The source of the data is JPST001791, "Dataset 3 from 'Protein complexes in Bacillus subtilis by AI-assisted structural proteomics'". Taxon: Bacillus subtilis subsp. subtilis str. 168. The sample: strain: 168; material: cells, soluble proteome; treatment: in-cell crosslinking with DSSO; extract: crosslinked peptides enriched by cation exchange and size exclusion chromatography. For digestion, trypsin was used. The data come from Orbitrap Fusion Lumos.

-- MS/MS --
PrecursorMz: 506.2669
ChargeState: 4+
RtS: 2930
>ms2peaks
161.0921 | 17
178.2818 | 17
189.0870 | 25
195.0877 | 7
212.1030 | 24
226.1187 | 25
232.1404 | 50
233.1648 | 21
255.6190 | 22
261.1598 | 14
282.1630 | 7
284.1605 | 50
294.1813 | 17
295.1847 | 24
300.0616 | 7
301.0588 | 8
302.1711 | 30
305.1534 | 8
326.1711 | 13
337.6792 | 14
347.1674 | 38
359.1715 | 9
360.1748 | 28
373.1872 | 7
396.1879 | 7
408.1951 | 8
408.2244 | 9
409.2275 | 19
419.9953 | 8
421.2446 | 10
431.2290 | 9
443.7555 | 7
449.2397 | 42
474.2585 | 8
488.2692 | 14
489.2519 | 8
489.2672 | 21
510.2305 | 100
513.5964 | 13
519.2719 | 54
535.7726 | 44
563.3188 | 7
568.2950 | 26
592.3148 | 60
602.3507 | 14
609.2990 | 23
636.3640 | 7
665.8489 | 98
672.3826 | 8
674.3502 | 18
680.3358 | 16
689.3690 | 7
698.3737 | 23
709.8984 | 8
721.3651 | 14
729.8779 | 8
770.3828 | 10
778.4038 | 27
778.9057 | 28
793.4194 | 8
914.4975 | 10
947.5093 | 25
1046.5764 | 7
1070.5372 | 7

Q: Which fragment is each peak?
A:
232.14,y2 +GR
347.17,y3 +D
510.23,y4 +Y
255.62,y4²⁺
609.30,y5 +V
305.15,y5²⁺
680.34,y6 +A
793.42,y7 +I
189.09,b2 +ST
302.17,b3 +I
449.24,b4 +F
674.35,b6 +PQ
1070.54,y10-H2O
535.77,y10-H2O²⁺
592.31,y11-H2O²⁺
665.85,y12-H2O²⁺
729.88,y13-H2O²⁺
778.40,y14-H2O²⁺
284.16,b3-H2O
431.23,b4-H2O
698.37,b13-H2O²⁺
161.09,a2
421.24,a4
195.09,internal GH
226.12,internal PQ
233.16,internal IF-CO
261.16,internal IF
373.19,internal FPQ
778.91,y14-H2O²⁺ 13C

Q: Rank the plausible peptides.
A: {"STIFPQFIGHTIAVYDGR": "99%"}

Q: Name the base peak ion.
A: The ion at m/z 510.2305 is y4, corresponding to the last 4 residues (YDGR), charge 1+.

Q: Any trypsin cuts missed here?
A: Zero missed sites.

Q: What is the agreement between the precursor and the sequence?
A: The mass error is +0.7 ppm, as the calculated m/z is 506.2665.